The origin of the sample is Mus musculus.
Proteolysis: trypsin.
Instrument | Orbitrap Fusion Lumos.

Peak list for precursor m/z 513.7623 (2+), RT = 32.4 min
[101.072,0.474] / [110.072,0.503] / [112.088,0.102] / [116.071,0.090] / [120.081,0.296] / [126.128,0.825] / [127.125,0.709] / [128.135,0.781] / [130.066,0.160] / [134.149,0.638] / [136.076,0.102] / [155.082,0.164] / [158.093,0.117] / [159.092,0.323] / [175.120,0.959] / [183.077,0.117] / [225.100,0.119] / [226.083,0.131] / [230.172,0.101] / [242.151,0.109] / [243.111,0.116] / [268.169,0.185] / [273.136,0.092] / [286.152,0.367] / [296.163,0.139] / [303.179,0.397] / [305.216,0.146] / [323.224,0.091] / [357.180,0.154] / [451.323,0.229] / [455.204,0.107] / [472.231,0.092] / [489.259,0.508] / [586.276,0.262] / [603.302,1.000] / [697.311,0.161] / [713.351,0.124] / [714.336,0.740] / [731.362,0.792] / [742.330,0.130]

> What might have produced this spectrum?
[Gln->pyro-Glu]-QAIQNWQR
How sure: very strong, 99%

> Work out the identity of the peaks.
175.12 = y1 | 303.18 = y2 | 489.26 = y3 | 603.30 = y4 | 731.36 = y5 | 183.08 = b2 | 296.16 = b3 | 158.09 = y1-NH3 | 286.15 = y2-NH3 | 472.23 = y3-NH3 | 586.28 = y4-NH3 | 714.34 = y5-NH3 | 155.08 = a2 | 268.17 = a3 | 242.15 = int(IQ) | 243.11 = int(QN) | 101.07 = immonium Q | 112.09 = immonium R-NH3 | 159.09 = immonium W

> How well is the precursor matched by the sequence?
Calculated m/z 513.7594 implies an error of +5.6 ppm.

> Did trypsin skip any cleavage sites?
There are none.